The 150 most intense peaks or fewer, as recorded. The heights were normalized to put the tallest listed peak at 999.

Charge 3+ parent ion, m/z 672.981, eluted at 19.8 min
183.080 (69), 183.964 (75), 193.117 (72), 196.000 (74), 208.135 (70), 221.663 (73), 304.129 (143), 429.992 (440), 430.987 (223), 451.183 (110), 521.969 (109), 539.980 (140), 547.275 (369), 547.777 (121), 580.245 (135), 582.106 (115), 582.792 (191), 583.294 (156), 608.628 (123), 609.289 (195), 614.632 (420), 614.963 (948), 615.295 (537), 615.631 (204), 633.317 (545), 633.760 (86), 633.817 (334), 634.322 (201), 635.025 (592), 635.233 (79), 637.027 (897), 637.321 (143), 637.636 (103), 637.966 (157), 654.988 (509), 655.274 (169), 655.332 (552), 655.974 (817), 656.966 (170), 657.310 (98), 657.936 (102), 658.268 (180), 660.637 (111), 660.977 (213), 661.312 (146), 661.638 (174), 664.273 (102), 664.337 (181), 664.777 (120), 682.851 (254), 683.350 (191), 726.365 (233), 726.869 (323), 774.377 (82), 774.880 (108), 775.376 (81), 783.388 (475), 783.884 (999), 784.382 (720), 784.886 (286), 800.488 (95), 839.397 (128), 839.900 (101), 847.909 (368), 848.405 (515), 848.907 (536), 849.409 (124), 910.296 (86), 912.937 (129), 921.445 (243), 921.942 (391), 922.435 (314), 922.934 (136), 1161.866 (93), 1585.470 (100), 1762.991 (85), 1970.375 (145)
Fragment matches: y11++ at 547.275, y12++ at 582.792, y13++ at 633.317, y14++ at 682.851, y15++ at 726.365, y16++ at 783.884, y17++ at 848.405, y18++ at 921.942, y18+++ at 614.963, b4 at 451.183, y16-H2O++ at 774.880, y17-H2O++ at 839.397, y18-H2O++ at 912.937, b3-H2O at 304.129, b6-H2O at 635.233, y11++ 13C at 547.777, y12++ 13C at 583.294, y18+++ 13C at 615.295, y18+++ 13C2 at 615.631, y13++ 13C at 633.817, y13++ 13C2 at 634.322, y14++ 13C at 683.350, y15++ 13C at 726.869, y16-H2O++ 13C at 775.376, y16++ 13C at 784.382, y16++ 13C2 at 784.886, y17-H2O++ 13C at 839.900, y17++ 13C at 848.907, y17++ 13C2 at 849.409, y18++ 13C at 922.435, y18++ 13C2 at 922.934
Best candidate: SSFEN[+0.9840]SVTAPAGNQGHGLDK
Est. probability: 0.85
Alternatives: anything else (0.15)
Modifications: deamidation on N5; Molecular formula: C84H129N25O33; Calculated mass: 2015.9185 Da; Bond coverage: 8 of 19; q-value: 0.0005; Protein match: Aconitate hydratase A (acnA, P63433); Protein positions: 392-411; Species: Staphylococcus aureus; Observed mass: 2015.921 Da

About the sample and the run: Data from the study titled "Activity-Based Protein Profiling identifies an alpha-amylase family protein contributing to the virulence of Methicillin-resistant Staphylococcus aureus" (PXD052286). Sample origin: Staphylococcus aureus. Sample conditions: strain: USA300 JE2; material: cells; medium: tryptic soy agar with 100 mM MgCl2; time: 24 h growth; extract: streptavidin enrichment of probe-labelled proteins. Proteins were subjected to digestion with trypsin. Mass spectrometer LTQ Orbitrap, fragmentation CID.